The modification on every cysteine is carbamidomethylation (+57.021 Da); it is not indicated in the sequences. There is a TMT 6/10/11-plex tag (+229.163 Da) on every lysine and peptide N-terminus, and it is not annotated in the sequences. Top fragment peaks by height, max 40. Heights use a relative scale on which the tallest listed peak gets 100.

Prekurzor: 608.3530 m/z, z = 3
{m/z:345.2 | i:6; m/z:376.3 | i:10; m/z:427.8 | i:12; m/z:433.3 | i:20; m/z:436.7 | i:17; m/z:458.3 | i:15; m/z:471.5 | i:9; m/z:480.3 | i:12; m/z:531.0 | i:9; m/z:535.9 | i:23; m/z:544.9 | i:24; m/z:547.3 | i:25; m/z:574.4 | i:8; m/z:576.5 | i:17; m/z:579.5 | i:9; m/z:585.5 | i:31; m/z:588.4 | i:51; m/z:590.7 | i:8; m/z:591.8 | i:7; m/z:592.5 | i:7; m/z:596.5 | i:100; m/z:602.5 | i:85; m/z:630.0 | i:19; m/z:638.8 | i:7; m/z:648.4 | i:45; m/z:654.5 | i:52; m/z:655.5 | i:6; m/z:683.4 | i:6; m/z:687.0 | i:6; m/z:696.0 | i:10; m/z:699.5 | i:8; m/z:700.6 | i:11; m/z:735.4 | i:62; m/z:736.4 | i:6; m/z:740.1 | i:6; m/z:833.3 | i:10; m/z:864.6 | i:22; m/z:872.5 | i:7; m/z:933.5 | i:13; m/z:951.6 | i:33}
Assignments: 376.3 y1 +K | 433.3 y2 +G | 547.3 y3 +N | 648.4 y4 +T | 735.4 y5 +S | 872.5 y6 +H | 436.7 y6 2+ | 480.3 y7 2+ +S | 585.5 y9 2+ +PL | 683.4 y11 2+ +PV | 740.1 y12 2+ +I | 345.2 b1 +D | 458.3 b2 +I | 654.5 b4 +PV | 864.6 b6 +PL | 951.6 b7 +S | 544.9 b8 2+ +H | 588.4 b9 2+ +S | 638.8 b10 2+ +T | 696.0 b11 2+ +N | 427.8 y6-H2O 2+ | 471.5 y7-H2O 2+ | 576.5 y9-H2O 2+ | 933.5 b7-H2O | 535.9 b8-H2O 2+ | 579.5 b9-H2O 2+ | 630.0 b10-H2O 2+ | 687.0 b11-H2O 2+ | 602.5 parent-H2O 3+ | 655.5 b4 iso1 | 736.4 y5 iso1
Ranking:
#1 DIPVPLSHSTNGK | very strong, 99%
Matched intensity: 80%; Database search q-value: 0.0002; Source protein: Genetic suppressor element 1 (GSE1, Q14687); Precursor neutral mass: 1822.037 Da; Stretches of unproven order: P3-V4, P5-L6

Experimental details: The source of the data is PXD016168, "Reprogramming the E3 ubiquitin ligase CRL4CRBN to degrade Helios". Sample from Homo sapiens. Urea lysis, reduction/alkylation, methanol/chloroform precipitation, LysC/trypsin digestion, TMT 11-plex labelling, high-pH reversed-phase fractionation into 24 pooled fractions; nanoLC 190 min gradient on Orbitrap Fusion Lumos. Recorded for this sample: run type: fraction series; strain: Jurkat; material: cells; health: T-cell acute lymphoblastic leukemia cell line; time: 4 hours; tmt channels: vehicle (DMSO) x3, ALV1 1 µM, ALV2 1 µM; fraction: 7. Protease for the digest: trypsin. Mass spectrometer: Orbitrap Fusion Lumos. Fragmentation method: CID. The fragment scans are low resolution (about ±0.5 m/z).